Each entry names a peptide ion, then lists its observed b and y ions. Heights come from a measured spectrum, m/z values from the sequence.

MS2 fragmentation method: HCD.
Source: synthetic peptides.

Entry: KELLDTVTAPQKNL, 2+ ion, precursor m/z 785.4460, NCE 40
132.102 <6> (y1) | 246.145 <24> (y2) | 258.145 <48> (b2) |
371.229 <55> (b3) | 374.240 <85> (y3) | 450.755 <6> (b8²⁺) |
484.313 <27> (b4) | 502.298 <9> (y4) | 599.351 <100> (y5) |
670.388 <18> (y6) | 700.388 <18> (b6) | 771.436 <18> (y7) |
799.456 <18> (b7) | 900.504 <9> (b8) | 971.552 <24> (y9) |
1068.594 <3> (b10)

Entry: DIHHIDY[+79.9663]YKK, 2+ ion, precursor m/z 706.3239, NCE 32
147.113 <33> (y1) | 229.118 <5> (b2) | 275.208 <13> (y2) |
366.177 <96> (b3) | 438.271 <6> (y3) | 487.692 <9> (b7²⁺) |
503.236 <38> (b4) | 523.739 <32> (y7²⁺) | 592.268 <73> (y8²⁺) |
616.320 <19> (b5) | 633.271 <8> (b9²⁺) | 648.810 <25> (y9²⁺) |
681.301 <19> (y4) | 731.347 <26> (b6) | 796.328 <39> (y5) |
909.412 <63> (y6) | 974.377 <34> (b7) | 1046.471 <100> (y7) |
1137.440 <33> (b8) | 1183.530 <5> (y8) | 1265.535 <13> (b9)

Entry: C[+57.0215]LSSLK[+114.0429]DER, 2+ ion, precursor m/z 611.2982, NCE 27
175.119 <3> (y1) | 274.122 <31> (b2) | 304.162 <23> (y2) |
361.154 <15> (b3) | 419.188 <12> (y3) | 474.741 <5> (y7²⁺) |
531.283 <5> (y8²⁺) | 661.326 <18> (y4) | 774.410 <12> (y5) |
803.408 <3> (b6) | 861.442 <27> (y6) | 918.435 <10> (b7) |
948.474 <100> (y7) | 1061.559 <4> (y8)

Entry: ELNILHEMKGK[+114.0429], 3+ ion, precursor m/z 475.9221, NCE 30
243.134 <6> (b2) | 357.177 <2> (b3) | 422.211 <98> (y6²⁺) |
446.272 <15> (y3) | 470.261 <3> (b4) | 478.753 <100> (y7²⁺) |
535.295 <33> (y8²⁺) | 577.313 <20> (y4) | 583.305 <5> (b10²⁺) |
592.316 <79> (y9²⁺) | 648.858 <11> (y10²⁺) | 706.355 <46> (y5) |
843.414 <34> (y6) | 956.498 <15> (y7)

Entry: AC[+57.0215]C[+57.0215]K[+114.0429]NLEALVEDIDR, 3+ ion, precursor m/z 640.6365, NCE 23
175.119 <12> (y1) | 232.075 <10> (b2) | 290.146 <4> (y2) |
373.688 <14> (y6²⁺) | 374.647 <1> (b5²⁺) | 392.106 <4> (b3) |
403.230 <5> (y3) | 430.230 <9> (y7²⁺) | 431.189 <7> (b6²⁺) |
465.748 <6> (y8²⁺) | 495.710 <22> (b7²⁺) | 518.257 <25> (y4) |
530.269 <3> (y9²⁺) | 531.229 <57> (b8²⁺) | 586.812 <2> (y10²⁺) |
587.771 <62> (b9²⁺) | 634.244 <2> (b4) | 637.305 <25> (b10²⁺) |
647.299 <100> (y5) | 701.826 <4> (b11²⁺) | 746.368 <88> (y6) |
748.286 <4> (b5) | 759.340 <5> (b12²⁺) | 764.902 <3> (y12²⁺) |
844.917 <17> (y13²⁺) | 859.452 <26> (y7) | 861.371 <7> (b6) |
930.489 <29> (y8) | 990.413 <8> (b7) | 1059.532 <8> (y9) |
1061.450 <18> (b8) | 1174.534 <11> (b9)

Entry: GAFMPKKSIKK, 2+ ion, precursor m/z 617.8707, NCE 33
147.113 <20> (y1) | 275.208 <11> (y2) | 276.134 <80> (b3) |
414.787 <15> (y7²⁺) | 480.307 <9> (y8²⁺) | 544.818 <19> (b10²⁺) |
553.841 <18> (y9²⁺) | 589.360 <7> (y10²⁺) | 603.419 <7> (y5) |
828.567 <100> (y7) | 959.607 <15> (y8) | 960.534 <10> (b9)

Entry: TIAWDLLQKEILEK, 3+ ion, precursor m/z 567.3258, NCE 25
215.139 <13> (b2) | 286.176 <2> (b3) | 557.348 <2> (y9²⁺) |
614.861 <3> (y10²⁺) | 707.901 <11> (y11²⁺) | 743.419 <100> (y12²⁺) |
799.961 <2> (y13²⁺) | 887.520 <1> (y7)

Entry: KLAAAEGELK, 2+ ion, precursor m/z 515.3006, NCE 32
147.113 <15> (y1) | 242.186 <10> (b2) | 260.197 <23> (y2) |
313.223 <4> (b3) | 384.261 <2> (b4) | 389.239 <2> (y3) |
446.261 <15> (y4) | 451.253 <18> (y9²⁺) | 455.298 <2> (b5) |
575.304 <8> (y5) | 584.340 <3> (b6) | 641.362 <3> (b7) |
646.341 <18> (y6) | 717.378 <29> (y7) | 770.404 <18> (b8) |
788.415 <100> (y8) | 883.488 <7> (b9) | 901.499 <54> (y9)

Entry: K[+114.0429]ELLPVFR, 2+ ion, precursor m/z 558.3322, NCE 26
175.119 <7> (y1) | 322.187 <5> (y2) | 372.188 <27> (b2) |
421.256 <3> (y3) | 485.272 <25> (b3) | 518.309 <100> (y4) |
598.356 <39> (b4) | 631.393 <37> (y5) | 744.477 <82> (y6) |
794.477 <3> (b6) | 873.519 <20> (y7) | 941.545 <3> (b7)

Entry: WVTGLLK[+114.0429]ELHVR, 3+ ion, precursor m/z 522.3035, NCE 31
175.119 <9> (y1) | 206.127 <1> (y3²⁺) | 262.669 <1> (y4²⁺) |
274.187 <9> (y2) | 286.155 <13> (b2) | 387.203 <2> (b3) |
411.246 <18> (y3) | 448.259 <8> (y6²⁺) | 504.801 <18> (y7²⁺) |
524.330 <12> (y4) | 561.343 <11> (y8²⁺) | 589.854 <23> (y9²⁺) |
640.378 <100> (y10²⁺) | 653.373 <24> (y5) | 689.912 <23> (y11²⁺) |
895.511 <20> (y6) | 1008.595 <9> (y7) | 1178.700 <2> (y9)

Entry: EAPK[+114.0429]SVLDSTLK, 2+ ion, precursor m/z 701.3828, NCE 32
147.113 <4> (y1) | 201.087 <1> (b2) | 260.197 <3> (y2) |
361.245 <1> (y3) | 448.277 <7> (y4) | 552.817 <1> (y9²⁺) |
563.304 <4> (y5) | 601.343 <100> (y10²⁺) | 636.862 <2> (y11²⁺) |
676.388 <6> (y6) | 775.456 <4> (y7) | 862.488 <17> (y8) |
1104.626 <4> (y9) | 1201.679 <7> (y10)